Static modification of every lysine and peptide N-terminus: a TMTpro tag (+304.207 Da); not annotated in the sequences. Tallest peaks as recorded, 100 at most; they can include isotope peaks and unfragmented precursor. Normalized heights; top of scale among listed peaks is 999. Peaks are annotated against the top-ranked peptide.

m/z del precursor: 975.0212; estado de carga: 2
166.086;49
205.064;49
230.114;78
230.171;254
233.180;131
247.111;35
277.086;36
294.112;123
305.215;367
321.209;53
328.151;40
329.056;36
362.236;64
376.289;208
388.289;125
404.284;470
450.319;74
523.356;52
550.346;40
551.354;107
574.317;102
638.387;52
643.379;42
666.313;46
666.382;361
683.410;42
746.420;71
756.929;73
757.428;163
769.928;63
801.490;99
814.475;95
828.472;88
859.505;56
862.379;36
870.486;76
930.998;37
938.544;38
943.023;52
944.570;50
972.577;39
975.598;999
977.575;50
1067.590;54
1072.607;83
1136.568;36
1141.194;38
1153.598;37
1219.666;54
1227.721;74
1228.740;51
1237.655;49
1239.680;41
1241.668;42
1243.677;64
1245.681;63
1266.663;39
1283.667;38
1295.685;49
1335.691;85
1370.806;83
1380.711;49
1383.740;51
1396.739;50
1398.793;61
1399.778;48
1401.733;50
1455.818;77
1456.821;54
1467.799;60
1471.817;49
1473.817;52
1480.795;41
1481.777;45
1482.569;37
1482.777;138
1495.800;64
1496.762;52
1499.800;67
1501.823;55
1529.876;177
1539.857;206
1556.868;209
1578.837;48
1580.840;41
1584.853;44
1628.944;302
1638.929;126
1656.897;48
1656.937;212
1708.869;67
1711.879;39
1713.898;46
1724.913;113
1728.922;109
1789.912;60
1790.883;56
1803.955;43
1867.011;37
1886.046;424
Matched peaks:
y3	294.112
y10	1283.667
b1	404.284
b2	551.354
b3	666.382
b5	1227.721
b7	1398.793
b8	1455.818
b9	1556.868
b10^2+	828.472
y3-CH4SO	230.114
y10-CH4SO	1219.666
b9-NH3	1539.857
b9-H2O^2+	769.928
a1	376.289
a2	523.356
a3	638.387
a7	1370.806
prec-CH4SO^2+	943.023
cleaved tag	305.215
b8 iso1	1456.821
Possible peptides:
* VFDKEGNGTVM[+15.9949]GA | 99%
Mods: oxidation on M11; Error: +2.9 ppm; Explained intensity: 30%; Cleavages seen: 8 of 12; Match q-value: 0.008; Order not fixed by the main ion series: K4-E5, G6-N7, M11-A13

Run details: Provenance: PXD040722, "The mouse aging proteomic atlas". Derived from Mus musculus. Sample conditions: strain: C57BL/6J; genotype: wild type; mixed in run: ages 6, 15, 24 and 30 months. Enzymatic digestion was performed using trypsin. These spectra were measured on Orbitrap Fusion Lumos.